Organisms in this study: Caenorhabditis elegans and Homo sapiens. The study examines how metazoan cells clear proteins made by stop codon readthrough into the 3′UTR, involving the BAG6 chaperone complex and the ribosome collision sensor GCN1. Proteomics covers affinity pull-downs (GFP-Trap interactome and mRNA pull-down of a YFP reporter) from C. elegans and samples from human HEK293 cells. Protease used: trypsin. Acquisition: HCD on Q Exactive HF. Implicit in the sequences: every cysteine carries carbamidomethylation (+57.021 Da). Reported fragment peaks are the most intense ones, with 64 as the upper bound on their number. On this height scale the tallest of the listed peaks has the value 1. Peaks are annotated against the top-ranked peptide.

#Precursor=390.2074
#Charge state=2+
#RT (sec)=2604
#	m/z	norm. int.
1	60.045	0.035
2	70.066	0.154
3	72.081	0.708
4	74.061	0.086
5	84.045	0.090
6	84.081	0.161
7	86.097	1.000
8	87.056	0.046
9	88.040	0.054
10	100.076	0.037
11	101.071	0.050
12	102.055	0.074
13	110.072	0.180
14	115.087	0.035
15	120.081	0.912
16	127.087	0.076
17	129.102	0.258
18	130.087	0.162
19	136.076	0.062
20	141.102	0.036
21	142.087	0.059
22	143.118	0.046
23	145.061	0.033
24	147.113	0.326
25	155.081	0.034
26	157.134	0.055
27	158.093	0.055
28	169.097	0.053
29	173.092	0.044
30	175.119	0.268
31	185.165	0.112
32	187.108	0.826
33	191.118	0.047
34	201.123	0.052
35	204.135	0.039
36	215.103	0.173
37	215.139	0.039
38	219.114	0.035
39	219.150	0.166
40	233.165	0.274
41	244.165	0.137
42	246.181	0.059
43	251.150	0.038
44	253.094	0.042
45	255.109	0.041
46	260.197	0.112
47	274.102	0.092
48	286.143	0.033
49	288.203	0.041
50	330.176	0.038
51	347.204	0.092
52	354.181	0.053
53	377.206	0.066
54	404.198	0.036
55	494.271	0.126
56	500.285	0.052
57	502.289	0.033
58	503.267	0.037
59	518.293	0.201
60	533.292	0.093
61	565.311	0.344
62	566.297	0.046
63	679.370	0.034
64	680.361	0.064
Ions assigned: 175.12 = y1, 347.20 = y3, 494.27 = y4, 565.31 = y5, 215.10 = b2, 286.14 = b3, 158.09 = y1-NH3, 330.18 = y3-NH3, 88.04 = a1, 187.11 = a2, 155.08 = int TA-H2O, 173.09 = int TA, 191.12 = int AF-CO, 219.11 = int AF, 72.08 = imm. V, 74.06 = imm. T, 120.08 = imm. F
Rank 1: DVAFTAR
Reliability: 0.90
Modified residues: none | Formula: C34H54N10O11 | Share of listed intensity explained: 44% | Measured neutral mass: 778.400 Da | Stretches of unproven order: D1-V2, T5-A6